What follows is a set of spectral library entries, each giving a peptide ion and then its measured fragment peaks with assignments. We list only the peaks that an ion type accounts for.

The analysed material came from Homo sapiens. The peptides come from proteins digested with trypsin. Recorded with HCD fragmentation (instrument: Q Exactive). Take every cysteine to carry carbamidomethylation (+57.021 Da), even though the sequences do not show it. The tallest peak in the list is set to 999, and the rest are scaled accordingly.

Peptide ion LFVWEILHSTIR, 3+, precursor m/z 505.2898
110.072 226 (imm(H)), 120.081 999 (imm(F)), 158.093 37 (y1-NH3), 159.091 327 (imm(W)), 175.119 302 (y1), 187.144 245 (internal-TI-CO), 197.128 47 (internal-TI-H2O), 199.180 106 (internal-IL-CO), 215.138 114 (internal-TI), 227.176 32 (internal-IL)
233.165 529 (a2), 251.149 31 (internal-LH), 258.160 61 (internal-VW-CO), 261.159 162 (b2), 286.154 57 (internal-VW), 288.134 45 (internal-WE-CO), 288.203 48 (y2), 307.174 33 (y5++), 316.128 145 (internal-WE), 338.182 29 (internal-LHS)
415.196 42 (internal-VWE), 476.278 137 (y4), 569.301 34 (y9-NH3++), 613.343 238 (y5), 726.427 235 (y6), 839.497 156 (y7), 968.543 128 (y8)
Assignment confidence: confident

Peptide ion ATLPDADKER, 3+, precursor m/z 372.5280
84.045 96 (imm(E-H2O)), 84.081 380 (imm(K-NH3)), 86.097 999 (imm(L/I)), 88.040 43 (imm(D)), 102.055 88 (imm(E)), 112.087 40 (imm(R-NH3)), 145.097 300 (a2), 155.081 110 (b2-H2O), 158.092 51 (y1-NH3), 173.092 189 (b2)
175.119 287 (y1), 185.092 129 (internal-PD-CO), 187.144 417 (internal-TL-CO), 197.128 125 (internal-TL-H2O), 213.086 221 (internal-PD), 215.139 57 (internal-TL), 268.166 38 (b3-H2O), 304.160 43 (y2), 309.664 60 (y5++), 367.176 77 (y6++)
399.150 40 (internal-PDAD), 406.697 36 (y7-H2O++), 415.703 569 (y7++), 432.255 237 (y3), 547.276 89 (y4), 618.319 308 (y5), 716.317 38 (y6-NH3), 733.345 448 (y6), 830.398 242 (y7)
Assignment confidence: confident